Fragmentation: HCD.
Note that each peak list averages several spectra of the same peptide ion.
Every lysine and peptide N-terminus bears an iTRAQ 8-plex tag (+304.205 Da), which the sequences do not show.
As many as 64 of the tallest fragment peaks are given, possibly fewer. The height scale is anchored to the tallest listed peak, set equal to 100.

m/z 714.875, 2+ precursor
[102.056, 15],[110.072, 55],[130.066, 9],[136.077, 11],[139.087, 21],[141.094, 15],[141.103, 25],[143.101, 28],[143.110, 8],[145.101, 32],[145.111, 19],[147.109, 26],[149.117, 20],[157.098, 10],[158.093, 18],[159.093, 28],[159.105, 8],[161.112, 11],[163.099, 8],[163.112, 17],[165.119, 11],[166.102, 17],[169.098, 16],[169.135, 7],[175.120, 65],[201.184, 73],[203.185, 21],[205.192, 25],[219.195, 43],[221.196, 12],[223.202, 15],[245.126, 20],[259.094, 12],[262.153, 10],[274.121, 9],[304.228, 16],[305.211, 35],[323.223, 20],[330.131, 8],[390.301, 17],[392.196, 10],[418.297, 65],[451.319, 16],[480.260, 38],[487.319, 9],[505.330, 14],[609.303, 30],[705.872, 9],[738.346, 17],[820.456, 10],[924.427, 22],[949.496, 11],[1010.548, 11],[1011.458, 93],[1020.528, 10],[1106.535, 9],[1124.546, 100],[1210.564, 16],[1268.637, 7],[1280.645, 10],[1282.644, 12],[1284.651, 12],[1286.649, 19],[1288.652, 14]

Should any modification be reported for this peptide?
Nope.

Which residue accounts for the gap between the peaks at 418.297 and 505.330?
They sit 87.033 apart, and that matches serine (S) (residue mass 87.032).

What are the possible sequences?
* ISWEEAFSR, probability 0.99

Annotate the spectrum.
102.056 (immonium E), 158.093 (y1-17), 159.093 (immonium W), 175.120 (y1), 245.126 (y2-17), 262.153 (y2), 305.211 (whole tag), 330.131 (internal-EEA), 390.301 (a1), 392.196 (y3-17), 418.297 (b1), 480.260 (y4), 487.319 (b2-18), 505.330 (b2), 609.303 (y5), 705.872 (p-18^2+), 738.346 (y6), 820.456 (b4), 924.427 (y7), 949.496 (b5), 1011.458 (y8), 1020.528 (b6)

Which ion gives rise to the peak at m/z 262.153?
m/z 262.153, ion y2, the last 2 residues (SR), charge 1+.

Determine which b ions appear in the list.
b1, b2, b4, b5 and b6.